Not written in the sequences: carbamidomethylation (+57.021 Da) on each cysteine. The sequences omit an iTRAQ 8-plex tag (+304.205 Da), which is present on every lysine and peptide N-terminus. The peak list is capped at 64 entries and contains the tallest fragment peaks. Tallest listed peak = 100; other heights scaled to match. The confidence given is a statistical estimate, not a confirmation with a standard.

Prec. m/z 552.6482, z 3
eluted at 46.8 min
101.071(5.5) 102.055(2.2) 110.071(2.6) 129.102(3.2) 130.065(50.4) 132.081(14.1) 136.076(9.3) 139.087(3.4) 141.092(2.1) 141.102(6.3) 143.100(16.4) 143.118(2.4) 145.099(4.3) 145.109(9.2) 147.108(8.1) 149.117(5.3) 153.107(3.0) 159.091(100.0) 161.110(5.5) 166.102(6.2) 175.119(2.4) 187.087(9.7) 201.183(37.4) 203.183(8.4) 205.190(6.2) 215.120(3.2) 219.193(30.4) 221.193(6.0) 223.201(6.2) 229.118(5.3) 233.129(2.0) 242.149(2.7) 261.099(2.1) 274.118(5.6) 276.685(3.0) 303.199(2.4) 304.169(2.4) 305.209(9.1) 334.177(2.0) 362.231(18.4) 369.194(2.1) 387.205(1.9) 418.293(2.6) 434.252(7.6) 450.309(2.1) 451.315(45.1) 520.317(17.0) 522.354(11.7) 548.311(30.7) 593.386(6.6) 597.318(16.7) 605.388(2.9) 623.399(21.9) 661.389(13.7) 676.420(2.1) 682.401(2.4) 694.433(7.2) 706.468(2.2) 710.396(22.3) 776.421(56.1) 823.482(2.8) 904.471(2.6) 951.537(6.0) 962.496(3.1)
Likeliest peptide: GWIDWAATK
Estimated confidence: confident
Mods: only the fixed ones; Elemental formula: C64[13C]14H118N18[15N]2O19; Share of listed intensity explained: 47%; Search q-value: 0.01
Ions assigned: imm(W) at 159.091; ID internal at 229.118; y2^2 at 276.685; y3-18^2 at 303.199; tag ion at 305.209; b1 at 362.231; y1 at 451.315; a2 at 520.317; b2 at 548.311; y3-18 at 605.388; y3 at 623.399; b3 at 661.389; y4-18 at 676.420; y4 at 694.433; b4 at 776.421; b5 at 962.496

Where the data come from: Digestion enzyme: trypsin. Instrument | Q Exactive.